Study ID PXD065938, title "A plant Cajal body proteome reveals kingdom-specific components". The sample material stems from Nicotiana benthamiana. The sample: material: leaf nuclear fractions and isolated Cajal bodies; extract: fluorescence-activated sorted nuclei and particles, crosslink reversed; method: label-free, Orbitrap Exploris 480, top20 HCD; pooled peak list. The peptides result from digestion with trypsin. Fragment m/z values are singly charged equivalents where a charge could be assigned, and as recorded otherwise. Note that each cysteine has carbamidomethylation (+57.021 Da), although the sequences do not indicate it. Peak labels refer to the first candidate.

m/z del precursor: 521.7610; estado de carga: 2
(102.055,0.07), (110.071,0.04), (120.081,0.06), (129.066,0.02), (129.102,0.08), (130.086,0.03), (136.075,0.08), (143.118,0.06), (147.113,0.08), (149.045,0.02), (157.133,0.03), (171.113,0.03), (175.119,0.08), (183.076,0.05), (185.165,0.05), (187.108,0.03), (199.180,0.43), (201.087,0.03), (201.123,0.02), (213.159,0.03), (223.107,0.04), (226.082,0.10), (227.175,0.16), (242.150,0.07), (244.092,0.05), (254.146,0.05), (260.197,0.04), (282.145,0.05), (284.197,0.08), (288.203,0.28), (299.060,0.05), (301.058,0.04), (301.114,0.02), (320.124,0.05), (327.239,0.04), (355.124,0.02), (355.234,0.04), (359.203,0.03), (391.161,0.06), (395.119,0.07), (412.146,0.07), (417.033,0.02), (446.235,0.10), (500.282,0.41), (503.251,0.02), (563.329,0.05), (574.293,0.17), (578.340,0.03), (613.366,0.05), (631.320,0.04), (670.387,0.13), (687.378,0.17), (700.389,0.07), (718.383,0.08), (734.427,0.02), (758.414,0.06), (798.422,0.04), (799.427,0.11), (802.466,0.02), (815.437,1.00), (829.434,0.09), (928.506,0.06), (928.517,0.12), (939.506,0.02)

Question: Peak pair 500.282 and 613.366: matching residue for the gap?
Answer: Taking the difference yields 113.084, in agreement with leucine or isoleucine (L/I), residue mass 113.084.

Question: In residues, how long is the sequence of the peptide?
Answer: Residue count: 9.

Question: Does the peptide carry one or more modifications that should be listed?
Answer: None.

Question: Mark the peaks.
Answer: 175.119 y1+ +R, 288.203 y2+ +L, 500.282 y4+ +PD, 613.366 y5+ +I, 670.387 y6+ +G, 799.427 y7+ +E, 244.092 b2+ +EN, 226.082 b2-H2O+, 355.124 b3-H2O+, 412.146 b4-H2O+, 102.055 a1+, 301.114 int(NEG)

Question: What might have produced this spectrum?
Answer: ENEGIPDLR
Assignment confidence: 0.99